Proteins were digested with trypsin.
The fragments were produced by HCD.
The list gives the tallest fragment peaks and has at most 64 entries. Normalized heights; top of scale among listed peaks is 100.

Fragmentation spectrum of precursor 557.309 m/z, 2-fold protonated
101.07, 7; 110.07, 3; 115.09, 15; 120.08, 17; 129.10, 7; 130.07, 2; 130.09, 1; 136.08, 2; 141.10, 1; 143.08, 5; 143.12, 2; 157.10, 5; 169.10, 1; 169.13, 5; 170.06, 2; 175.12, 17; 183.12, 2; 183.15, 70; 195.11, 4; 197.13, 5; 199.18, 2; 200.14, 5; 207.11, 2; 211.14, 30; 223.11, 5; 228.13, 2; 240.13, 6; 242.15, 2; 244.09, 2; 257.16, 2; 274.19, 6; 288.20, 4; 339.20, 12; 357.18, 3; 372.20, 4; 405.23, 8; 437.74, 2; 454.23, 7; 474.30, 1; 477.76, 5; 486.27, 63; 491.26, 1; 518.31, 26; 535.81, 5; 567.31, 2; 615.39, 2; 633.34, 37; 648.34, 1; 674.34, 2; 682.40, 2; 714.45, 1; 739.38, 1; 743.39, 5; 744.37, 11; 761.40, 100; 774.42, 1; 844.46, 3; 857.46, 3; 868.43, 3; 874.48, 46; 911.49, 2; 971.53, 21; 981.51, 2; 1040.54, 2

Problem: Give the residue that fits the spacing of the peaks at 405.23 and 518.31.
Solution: Spacing 113.08 -> leucine or isoleucine (L/I), residue mass 113.08.

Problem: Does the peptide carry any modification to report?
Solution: Yes, modified as follows: carbamylation on the N-terminus.

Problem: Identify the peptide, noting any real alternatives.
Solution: (carb)-VPLQDLMVR
Confidence: firm

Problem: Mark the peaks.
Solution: 175.12 -> y1+; 274.19 -> y2+; 405.23 -> y3+; 518.31 -> y4+; 633.34 -> y5+; 761.40 -> y6+; 874.48 -> y7+; 437.74 -> y7++; 971.53 -> y8+; 486.27 -> y8++; 143.08 -> b1+; 240.13 -> b2+; 257.16 -> y2-NH3+; 743.39 -> y6-H2O+; 744.37 -> y6-NH3+; 372.20 -> y6-H2O++; 857.46 -> y7-NH3+; 477.76 -> y8-NH3++; 115.09 -> a1+; 183.15 -> int PL-CO; 211.14 -> int PL; 242.15 -> int LQ; 244.09 -> int QD; 339.20 -> int PLQ; 357.18 -> int LQD; 454.23 -> int PLQD; 567.31 -> int PLQDL; 101.07 -> imm(Q)

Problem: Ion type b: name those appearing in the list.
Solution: b1 and b2.

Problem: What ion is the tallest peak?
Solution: That peak, m/z 761.40, is y6+: the last 6 residues (QDLMVR), charge 1+.

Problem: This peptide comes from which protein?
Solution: Aspartyl aminopeptidase (DNPEP, Q9ULA0), residues 410 to 418.

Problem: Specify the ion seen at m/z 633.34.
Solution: m/z: 633.34 | Ion: y5+ | Description: the last 5 residues (DLMVR), charge 1+